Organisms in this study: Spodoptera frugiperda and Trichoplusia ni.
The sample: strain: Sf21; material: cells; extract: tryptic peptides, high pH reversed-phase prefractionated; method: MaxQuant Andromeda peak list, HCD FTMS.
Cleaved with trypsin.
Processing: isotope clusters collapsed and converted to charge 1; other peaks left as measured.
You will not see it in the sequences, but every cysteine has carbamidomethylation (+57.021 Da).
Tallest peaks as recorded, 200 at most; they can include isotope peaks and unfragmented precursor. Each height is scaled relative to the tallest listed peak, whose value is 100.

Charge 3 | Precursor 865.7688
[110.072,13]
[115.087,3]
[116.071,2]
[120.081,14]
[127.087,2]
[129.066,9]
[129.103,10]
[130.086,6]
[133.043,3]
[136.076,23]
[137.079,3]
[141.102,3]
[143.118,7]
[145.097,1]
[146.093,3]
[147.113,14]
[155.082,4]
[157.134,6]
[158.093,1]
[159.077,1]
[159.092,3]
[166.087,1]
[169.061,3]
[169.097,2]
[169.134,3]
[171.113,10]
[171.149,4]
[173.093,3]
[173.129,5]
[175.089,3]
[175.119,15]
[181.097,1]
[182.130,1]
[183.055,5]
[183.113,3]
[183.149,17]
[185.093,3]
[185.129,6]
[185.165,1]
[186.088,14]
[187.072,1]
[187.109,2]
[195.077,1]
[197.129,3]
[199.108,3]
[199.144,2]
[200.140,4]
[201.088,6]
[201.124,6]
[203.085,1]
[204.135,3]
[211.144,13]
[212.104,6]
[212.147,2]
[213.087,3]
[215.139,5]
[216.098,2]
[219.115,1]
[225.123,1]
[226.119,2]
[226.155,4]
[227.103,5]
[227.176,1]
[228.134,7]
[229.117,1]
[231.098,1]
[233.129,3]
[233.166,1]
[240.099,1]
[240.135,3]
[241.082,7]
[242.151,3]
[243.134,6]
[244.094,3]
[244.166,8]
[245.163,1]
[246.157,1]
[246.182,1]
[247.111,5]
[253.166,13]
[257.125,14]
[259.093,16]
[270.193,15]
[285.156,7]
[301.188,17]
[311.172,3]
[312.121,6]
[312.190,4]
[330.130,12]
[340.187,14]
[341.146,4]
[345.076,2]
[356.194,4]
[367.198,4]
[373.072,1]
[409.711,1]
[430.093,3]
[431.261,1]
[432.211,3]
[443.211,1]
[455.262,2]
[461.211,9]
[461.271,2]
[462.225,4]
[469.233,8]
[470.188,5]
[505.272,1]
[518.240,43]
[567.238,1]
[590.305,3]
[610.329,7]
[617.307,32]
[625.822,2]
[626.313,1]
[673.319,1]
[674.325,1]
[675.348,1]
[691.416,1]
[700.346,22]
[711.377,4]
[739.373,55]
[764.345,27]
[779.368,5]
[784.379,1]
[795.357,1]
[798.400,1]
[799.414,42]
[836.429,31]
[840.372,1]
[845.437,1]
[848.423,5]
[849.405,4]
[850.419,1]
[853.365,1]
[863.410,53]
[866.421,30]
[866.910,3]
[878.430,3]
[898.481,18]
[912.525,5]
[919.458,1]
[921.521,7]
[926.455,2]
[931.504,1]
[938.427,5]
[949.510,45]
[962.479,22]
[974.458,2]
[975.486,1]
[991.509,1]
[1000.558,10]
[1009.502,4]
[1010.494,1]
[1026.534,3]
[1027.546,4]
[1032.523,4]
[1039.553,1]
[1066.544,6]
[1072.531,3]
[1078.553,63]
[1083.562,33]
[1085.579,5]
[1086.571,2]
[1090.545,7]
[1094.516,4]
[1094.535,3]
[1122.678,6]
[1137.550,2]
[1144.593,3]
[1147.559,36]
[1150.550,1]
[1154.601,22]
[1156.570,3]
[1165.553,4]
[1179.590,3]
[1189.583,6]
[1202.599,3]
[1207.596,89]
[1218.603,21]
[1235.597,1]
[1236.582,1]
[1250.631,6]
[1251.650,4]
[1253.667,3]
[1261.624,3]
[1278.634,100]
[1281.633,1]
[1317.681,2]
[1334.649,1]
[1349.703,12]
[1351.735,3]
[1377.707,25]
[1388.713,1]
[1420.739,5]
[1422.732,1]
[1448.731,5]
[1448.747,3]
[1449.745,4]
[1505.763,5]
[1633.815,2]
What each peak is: y1 +K at 147.113, y2 +P at 244.166, y3 +G at 301.188, y5 +GC at 518.240, y6 +V at 617.307, y7 +M[+15.9949] at 764.345, y8 +V at 863.410, y8 2+ at 432.211, y9 +V at 962.479, y10 +Q at 1090.545, y11 +G at 1147.559, y12 +A at 1218.603, y14 +AV at 1388.713, b2 +LR at 270.193, b5 +PNE at 610.329, b6 +E at 739.373, b7 +P at 836.429, b8 +I at 949.510, b9 +E at 1078.553, b10 +E at 1207.596, b11 +A at 1278.634, b12 +V at 1377.707, b13 +A at 1448.731, b14 +G at 1505.763, b15 +Q at 1633.815, y1-H2O at 129.103, y1-NH3 at 130.086, y2-H2O at 226.155, y4-H2O at 443.211, y7-CH4SO at 700.346, y8-CH4SO at 799.414, y9-CH4SO at 898.481, y11-CH4SO at 1083.562, y12-CH4SO at 1154.601, y13-CH4SO at 1253.667, b2-NH3 at 253.166, b2-NH3 2+ at 127.087, b3-H2O 2+ at 175.119, b7-H2O 2+ at 409.711, b8-H2O at 931.504, b10-H2O at 1189.583, a6 at 711.377, a8 at 921.521, a11 at 1250.631, a12 at 1349.703, a13 at 1420.739, int. AG at 129.066, int. AV-CO at 143.118, int. GP at 155.082, int. GQ-CO at 158.093, int. AV at 171.113, int. VV-CO at 171.149, int. EA-CO at 173.093, int. PI-CO at 183.149, int. GQ at 186.088, int. EP-CO at 199.108, int. VV at 199.144, int. QV-CO at 200.140, int. EA at 201.088, int. PI at 211.144, int. PN at 212.104, int. IE-CO at 215.139, int. NE-CO at 216.098, int. VM[+15.9949]-CO at 219.115, int. IE-H2O at 225.123, int. EP at 227.103, int. QV at 228.134, int. EE-CO at 231.098, int. EE-H2O at 241.082, int. AVA at 242.151, int. IE at 243.134, int. NE at 244.094, int. VM[+15.9949] at 247.111, int. AGQ at 257.125, int. EE at 259.093, int. GQV at 285.156, int. EEA-H2O at 312.121, int. EEA at 330.130, int. EPI at 340.187, int. PNE at 341.146, int. VAGQ at 356.194, int. EEPI at 469.233, int. PNEE at 470.188, int. PNEEP at 567.238, Imm-C(cam) at 133.043, int. PI isotope at 212.147, b13 isotope at 1449.745
Call: LRPNEEPIEEAVAGQVVM[+15.9949]VGCGPK
How sure: 99%
Calculated mass: 2594.2833 Da
Error: +0.5 ppm
Cleavages seen: 19 of 23
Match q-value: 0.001
Peptide ends: one end was not made by the enzyme